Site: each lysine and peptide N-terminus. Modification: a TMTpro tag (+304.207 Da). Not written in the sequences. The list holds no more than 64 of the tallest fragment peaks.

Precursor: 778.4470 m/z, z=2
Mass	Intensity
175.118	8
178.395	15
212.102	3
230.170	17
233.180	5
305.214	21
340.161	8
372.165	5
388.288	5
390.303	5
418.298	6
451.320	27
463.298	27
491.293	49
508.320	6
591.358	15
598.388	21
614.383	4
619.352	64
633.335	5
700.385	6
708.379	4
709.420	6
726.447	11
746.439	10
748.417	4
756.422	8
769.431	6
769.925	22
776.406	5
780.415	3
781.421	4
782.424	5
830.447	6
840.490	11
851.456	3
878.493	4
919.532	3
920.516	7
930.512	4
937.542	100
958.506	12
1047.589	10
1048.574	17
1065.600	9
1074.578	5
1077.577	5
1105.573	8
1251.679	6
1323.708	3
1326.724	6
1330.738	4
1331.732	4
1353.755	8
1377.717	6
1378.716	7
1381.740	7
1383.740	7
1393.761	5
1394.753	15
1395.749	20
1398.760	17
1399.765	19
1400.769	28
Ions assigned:
- 451.32: y1
- 598.39: y2
- 726.45: y3
- 840.49: y4
- 937.54: y5
- 1065.60: y6
- 491.29: b1
- 619.35: b2
- 830.45: b4
- 958.51: b5
- 1105.57: b6
- 709.42: y3-NH3
- 920.52: y5-NH3
- 1048.57: y6-NH3
- 463.30: a1
- 591.36: a2
- 930.51: a5
- 1077.58: a6
- 212.10: internal PN
- 340.16: internal QPN
- 305.21: whole tag
Call: WQPNQFK, 99%
Molecular formula: C61[13C]14H112N14[15N]4O17; Calculated mass: 1554.8804 Da; Error: -0.6 ppm; Matched intensity: 56%; Measured neutral mass: 1554.879 Da

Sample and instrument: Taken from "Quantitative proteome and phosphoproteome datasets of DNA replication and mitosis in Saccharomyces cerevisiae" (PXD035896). Species of origin: Saccharomyces cerevisiae. Recorded for this sample: strain: W303; material: cells; genotype: wild type; medium: YEPD (yeast extract, peptone, glucose); method: TMT isobaric labelling. Cleavage enzyme: trypsin. The technique used to fragment the peptides was HCD.